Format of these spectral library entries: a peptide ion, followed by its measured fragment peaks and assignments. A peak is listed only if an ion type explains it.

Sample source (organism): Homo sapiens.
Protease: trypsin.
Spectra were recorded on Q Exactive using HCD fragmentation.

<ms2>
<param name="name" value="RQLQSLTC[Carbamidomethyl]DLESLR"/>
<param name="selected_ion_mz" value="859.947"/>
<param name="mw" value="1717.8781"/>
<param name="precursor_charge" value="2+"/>
<moz>112.09 157.11 158.09 175.12 201.12 229.12 271.18 285.17 375.23 526.32 551.78 608.31 617.36 726.43 827.47 850.94 851.43 1085.50 1102.53 1193.59 1321.64 1344.64 1562.77</moz>
<abundance>5 16 6 31 18 13 4 5 26 4 5 4 66 5 4 12 100 14 55 5 4 16 12</abundance>
<ann>"imm R-NH3" "y1-H2O+" "y1-NH3+" "y1+" "internal-SL" "internal-DL" "y2-NH3+" "b2+" "y3+" "b4+" "b9++" "b10++" "y5+" "b6+" "b7+" "p-H2O++" "p-NH3++" "b9-NH3+" "b9+" "y10+" "y11+" "b11+" "y13+"</ann>
</ms2>
Confidence in the match: confident